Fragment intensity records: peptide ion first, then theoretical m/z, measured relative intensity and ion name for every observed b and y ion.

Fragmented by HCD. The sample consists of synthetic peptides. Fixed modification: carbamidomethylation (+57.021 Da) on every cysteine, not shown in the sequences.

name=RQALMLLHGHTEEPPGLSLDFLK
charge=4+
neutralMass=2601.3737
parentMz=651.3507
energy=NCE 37
Ion m/z|Abund|annotation
147.113|87|y1
204.136|22|y3++
235.148|24|b4++
260.197|40|y2
386.550|29|b10+++
407.265|35|y3
463.247|24|b12+++
469.288|22|b4
482.281|29|b8++
495.287|51|y9++
506.261|22|b13+++
510.792|25|b9++
522.292|27|y4
538.612|33|b14+++
543.813|73|y10++
579.322|49|b10++
600.329|68|b5
629.846|27|b11++
635.376|25|y5
694.367|79|b12++
713.413|73|b6
722.408|70|y6
758.888|100|b13++
807.414|32|b14++
826.497|79|b7
892.514|57|y8
940.994|17|b17++
963.556|48|b8
989.567|97|y9
1020.577|48|b9
1086.619|19|y10

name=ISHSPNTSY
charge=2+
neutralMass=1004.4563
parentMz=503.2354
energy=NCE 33
Ion m/z|Abund|annotation
182.081|100|y1
201.123|9|b2
269.113|46|y2
318.659|7|b6++
338.182|14|b3
369.182|5|b7++
425.214|47|b4
581.257|4|y5
636.310|16|b6
737.358|14|b7
824.390|7|b8
892.380|4|y8

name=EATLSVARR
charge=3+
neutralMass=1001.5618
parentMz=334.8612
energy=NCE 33
Ion m/z|Abund|annotation
175.119|46|y1
201.087|2|b2
201.632|3|y3++
251.166|11|y4++
294.682|100|y5++
331.220|2|y2
351.224|61|y6++
401.748|40|y7++
402.257|27|y3
437.267|7|y8++
501.326|5|y4
588.358|18|y5
701.442|2|y6

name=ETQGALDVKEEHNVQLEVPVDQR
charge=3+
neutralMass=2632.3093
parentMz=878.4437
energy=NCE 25
Ion m/z|Abund|annotation
303.178|100|y2
487.215|11|b5
614.326|89|y5
713.394|33|y6
726.342|44|b13++
775.876|44|b14++
781.900|11|y13++
839.905|33|b15++
842.437|56|y7
846.421|22|y14++
896.447|22|b16++
910.469|22|y15++
955.521|44|y8
960.003|33|y16++
960.969|44|b17++
1010.503|44|b18++
1017.516|33|y17++
1074.058|33|y18++
1083.579|44|y9
1138.088|44|y20++
1166.077|22|b21++
1182.648|22|y10

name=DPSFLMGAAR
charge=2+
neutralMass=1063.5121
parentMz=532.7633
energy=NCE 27
Ion m/z|Abund|annotation
175.119|4|y1
213.087|21|b2
246.156|3|y2
300.119|30|b3
309.673|2|y6++
317.193|4|y3
374.215|52|y4
426.723|2|y8++
447.187|13|b4
475.250|22|y9++
505.255|89|y5
560.271|25|b5
618.339|100|y6
691.312|8|b6
748.333|1|b7
765.408|47|y7
852.440|50|y8

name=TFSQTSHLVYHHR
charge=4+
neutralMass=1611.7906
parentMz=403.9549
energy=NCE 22
Ion m/z|Abund|annotation
175.119|11|y1
225.122|5|y3++
249.123|15|b2
306.654|5|y4++
312.178|11|y2
356.188|5|y5++
383.869|3|y9+++
412.730|6|y6++
426.555|5|y10+++
434.547|3|b11+++
449.237|9|y3
455.565|100|y11+++
481.259|18|y7++
504.588|27|y12+++
524.775|23|y8++
575.299|71|y9++
612.300|15|y4
639.329|9|y10++
682.845|18|y11++
711.369|9|y5
824.453|3|y6
1001.505|3|b9

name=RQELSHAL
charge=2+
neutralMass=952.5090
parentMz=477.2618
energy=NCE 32
Ion m/z|Abund|annotation
132.102|8|y1
203.139|11|y2
285.167|1|b2
307.666|3|b5++
340.198|7|y3
376.196|86|b6++
411.714|28|b7++
414.210|11|b3
427.230|2|y4
527.294|14|b4
614.326|100|b5
751.385|17|b6
822.422|2|b7

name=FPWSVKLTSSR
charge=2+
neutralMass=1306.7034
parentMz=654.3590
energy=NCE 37
Ion m/z|Abund|annotation
175.119|13|y1
245.128|24|b2
262.151|2|y2
346.208|6|y6++
349.183|6|y3
431.208|8|b3
439.259|6|y8++
450.231|21|y4
518.240|7|b4
523.787|6|b9++
532.298|21|y9++
563.315|38|y5
580.825|54|y10++
691.410|59|y6
790.478|34|y7
877.510|100|y8
1046.567|8|b9
1063.589|70|y9
1160.642|7|y10